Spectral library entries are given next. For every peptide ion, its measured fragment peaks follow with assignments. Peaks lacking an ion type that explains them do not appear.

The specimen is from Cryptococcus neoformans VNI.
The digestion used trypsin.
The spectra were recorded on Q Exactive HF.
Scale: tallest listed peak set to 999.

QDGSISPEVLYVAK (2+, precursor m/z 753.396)
- m/z: 70.066 | h: 74 | annotation: immonium P
- m/z: 72.081 | h: 251 | annotation: immonium V
- m/z: 84.045 | h: 89 | annotation: immonium E-H2O
- m/z: 84.081 | h: 182 | annotation: immonium K-NH3
- m/z: 86.097 | h: 999 | annotation: immonium L/I
- m/z: 101.071 | h: 265 | annotation: a(1)
- m/z: 129.102 | h: 595 | annotation: y(1)-H2O
- m/z: 130.086 | h: 83 | annotation: y(1)-NH3
- m/z: 136.075 | h: 66 | annotation: immonium Y
- m/z: 147.113 | h: 160 | annotation: y(1)
- m/z: 200.139 | h: 83 | annotation: y(2)-H2O
- m/z: 201.123 | h: 101 | annotation: y(2)-NH3
- m/z: 216.098 | h: 73 | annotation: a(2)
- m/z: 218.150 | h: 164 | annotation: y(2)
- m/z: 226.082 | h: 60 | annotation: b(2)-H2O
- m/z: 227.066 | h: 80 | annotation: b(2)-NH3
- m/z: 244.093 | h: 344 | annotation: b(2)
- m/z: 301.113 | h: 103 | annotation: b(3)
- m/z: 317.218 | h: 72 | annotation: y(3)
- m/z: 370.135 | h: 193 | annotation: b(4)-H2O
- m/z: 371.119 | h: 241 | annotation: b(4)-NH3
- m/z: 373.171 | h: 96 | annotation: int(DGSI)
- m/z: 388.146 | h: 262 | annotation: b(4)
- m/z: 480.280 | h: 101 | annotation: y(4)
- m/z: 483.220 | h: 134 | annotation: b(5)-H2O
- m/z: 484.201 | h: 76 | annotation: b(5)-NH3
- m/z: 501.229 | h: 66 | annotation: b(5)
- m/z: 571.236 | h: 187 | annotation: b(6)-NH3
- m/z: 593.366 | h: 93 | annotation: y(5)
- m/z: 744.388 | h: 253 | annotation: parent-H2O++
- m/z: 918.530 | h: 109 | annotation: y(8)
Certainty: 99%

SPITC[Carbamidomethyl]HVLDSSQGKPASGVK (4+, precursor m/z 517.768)
- m/z: 60.045 | h: 231 | annotation: a(1)
- m/z: 70.066 | h: 492 | annotation: immonium P
- m/z: 72.082 | h: 532 | annotation: immonium V
- m/z: 74.061 | h: 54 | annotation: y(1)++
- m/z: 84.045 | h: 81 | annotation: immonium Q-NH3
- m/z: 84.082 | h: 162 | annotation: immonium K-NH3
- m/z: 86.097 | h: 999 | annotation: immonium L/I
- m/z: 101.072 | h: 111 | annotation: immonium Q
- m/z: 110.072 | h: 72 | annotation: immonium H
- m/z: 129.103 | h: 704 | annotation: y(1)-H2O
- m/z: 130.087 | h: 133 | annotation: y(1)-NH3
- m/z: 147.113 | h: 357 | annotation: y(1)
- m/z: 157.097 | h: 761 | annotation: a(2)
- m/z: 159.077 | h: 54 | annotation: int(AS)
- m/z: 167.082 | h: 43 | annotation: b(2)-H2O
- m/z: 183.150 | h: 99 | annotation: int(PI-CO)
- m/z: 185.092 | h: 501 | annotation: b(2)
- m/z: 186.124 | h: 178 | annotation: int(GK)
- m/z: 187.144 | h: 141 | annotation: int(IT-CO)
- m/z: 211.144 | h: 55 | annotation: int(PI)
- m/z: 215.139 | h: 168 | annotation: int(IT)
- m/z: 262.086 | h: 41 | annotation: int(TC[Carbamidomethyl])
- m/z: 279.667 | h: 77 | annotation: y(6)++
- m/z: 298.176 | h: 88 | annotation: b(3)
- m/z: 348.662 | h: 80 | annotation: b(6)++
- m/z: 398.195 | h: 92 | annotation: b(7)++
- m/z: 496.011 | h: 191 | annotation: y(19)++++
- m/z: 496.261 | h: 169 | annotation: y(19)++++ iso1
- m/z: 503.940 | h: 43 | annotation: y(15)+++
- m/z: 523.285 | h: 63 | annotation: y(11)++
- m/z: 523.788 | h: 69 | annotation: y(11)++ iso1
- m/z: 557.282 | h: 51 | annotation: y(16)+++
- m/z: 558.326 | h: 372 | annotation: y(6)
- m/z: 580.801 | h: 101 | annotation: y(12)++
- m/z: 590.966 | h: 231 | annotation: y(17)+++
- m/z: 628.661 | h: 230 | annotation: y(18)+++
- m/z: 637.342 | h: 276 | annotation: y(13)++
- m/z: 686.874 | h: 57 | annotation: y(14)++
- m/z: 696.314 | h: 57 | annotation: b(6)
Certainty: 99%

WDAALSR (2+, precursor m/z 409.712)
- m/z: 86.097 | h: 754 | annotation: immonium L/I
- m/z: 88.040 | h: 39 | annotation: immonium D
- m/z: 159.092 | h: 999 | annotation: immonium W
- m/z: 175.119 | h: 125 | annotation: y(1)
- m/z: 245.124 | h: 39 | annotation: y(2)-NH3
- m/z: 262.151 | h: 105 | annotation: y(2)
- m/z: 274.118 | h: 55 | annotation: a(2)
- m/z: 302.113 | h: 246 | annotation: b(2)
- m/z: 358.208 | h: 52 | annotation: y(3)-NH3
- m/z: 373.150 | h: 73 | annotation: b(3)
- m/z: 375.235 | h: 238 | annotation: y(3)
- m/z: 401.198 | h: 466 | annotation: parent-NH3++
- m/z: 446.272 | h: 396 | annotation: y(4)
- m/z: 517.310 | h: 847 | annotation: y(5)
- m/z: 632.336 | h: 671 | annotation: y(6)
Certainty: 99%

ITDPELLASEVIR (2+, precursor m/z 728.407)
- m/z: 70.066 | h: 144 | annotation: immonium P
- m/z: 72.081 | h: 122 | annotation: immonium V
- m/z: 86.097 | h: 999 | annotation: immonium L/I
- m/z: 175.119 | h: 137 | annotation: y(1)
- m/z: 185.091 | h: 32 | annotation: int(DP-CO)
- m/z: 187.144 | h: 328 | annotation: a(2)
- m/z: 197.128 | h: 122 | annotation: b(2)-H2O
- m/z: 199.108 | h: 50 | annotation: int(PE-CO)
- m/z: 213.087 | h: 67 | annotation: int(DP)
- m/z: 215.139 | h: 366 | annotation: b(2)
- m/z: 217.082 | h: 19 | annotation: int(TD)
- m/z: 227.102 | h: 226 | annotation: int(PE)
- m/z: 288.202 | h: 67 | annotation: y(2)
- m/z: 312.155 | h: 359 | annotation: b(3)-H2O
- m/z: 324.117 | h: 18 | annotation: int(DPE-H2O)
- m/z: 330.165 | h: 265 | annotation: b(3)
- m/z: 340.186 | h: 163 | annotation: int(PEL)
- m/z: 342.130 | h: 157 | annotation: int(DPE)
- m/z: 387.271 | h: 40 | annotation: y(3)
- m/z: 427.220 | h: 31 | annotation: b(4)
- m/z: 443.177 | h: 28 | annotation: int(TDPE)
- m/z: 453.270 | h: 80 | annotation: int(PELL)
- m/z: 455.213 | h: 109 | annotation: int(DPEL)
- m/z: 516.313 | h: 50 | annotation: y(4)
- m/z: 524.305 | h: 21 | annotation: int(PELLA)
- m/z: 538.251 | h: 24 | annotation: b(5)-H2O
- m/z: 556.261 | h: 107 | annotation: b(5)
- m/z: 563.826 | h: 426 | annotation: y(10)++
- m/z: 603.345 | h: 248 | annotation: y(5)
- m/z: 621.338 | h: 49 | annotation: y(11)++
- m/z: 651.335 | h: 30 | annotation: b(6)-H2O
- m/z: 669.345 | h: 129 | annotation: b(6)
- m/z: 674.382 | h: 470 | annotation: y(6)
- m/z: 782.427 | h: 53 | annotation: b(7)
- m/z: 787.466 | h: 232 | annotation: y(7)
- m/z: 900.553 | h: 51 | annotation: y(8)
Certainty: 99%

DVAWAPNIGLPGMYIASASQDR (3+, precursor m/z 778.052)
- m/z: 70.066 | h: 147 | annotation: immonium P
- m/z: 72.081 | h: 316 | annotation: immonium V
- m/z: 86.097 | h: 999 | annotation: immonium L/I
- m/z: 87.056 | h: 34 | annotation: immonium N
- m/z: 104.053 | h: 79 | annotation: immonium M
- m/z: 136.076 | h: 208 | annotation: immonium Y
- m/z: 155.081 | h: 72 | annotation: int(PG)
- m/z: 159.092 | h: 240 | annotation: immonium W
- m/z: 175.119 | h: 52 | annotation: y(1)
- m/z: 187.108 | h: 113 | annotation: a(2)
- m/z: 212.103 | h: 81 | annotation: int(PN)
- m/z: 215.102 | h: 182 | annotation: b(2)
- m/z: 228.134 | h: 53 | annotation: int(NI)
- m/z: 258.123 | h: 67 | annotation: int(AW)
- m/z: 286.121 | h: 48 | annotation: int(PGM)
- m/z: 286.139 | h: 212 | annotation: b(3)
- m/z: 290.145 | h: 48 | annotation: y(2)
- m/z: 325.187 | h: 55 | annotation: int(PNI)
- m/z: 329.161 | h: 27 | annotation: int(AWA)
- m/z: 382.207 | h: 42 | annotation: int(PNIG)
- m/z: 418.203 | h: 49 | annotation: y(3)
- m/z: 444.224 | h: 49 | annotation: a(4)
- m/z: 449.185 | h: 51 | annotation: int(PGMY)
- m/z: 472.218 | h: 145 | annotation: b(4)
- m/z: 495.292 | h: 95 | annotation: int(PNIGL)
- m/z: 505.236 | h: 164 | annotation: y(4)
- m/z: 515.261 | h: 65 | annotation: a(5)
- m/z: 543.256 | h: 199 | annotation: b(5)
- m/z: 562.267 | h: 31 | annotation: y(10)-H2O++
- m/z: 576.273 | h: 156 | annotation: y(5)
- m/z: 648.305 | h: 110 | annotation: y(12)++
- m/z: 663.305 | h: 247 | annotation: y(6)
- m/z: 734.341 | h: 197 | annotation: y(7)
- m/z: 847.428 | h: 25 | annotation: y(8)
Certainty: 99%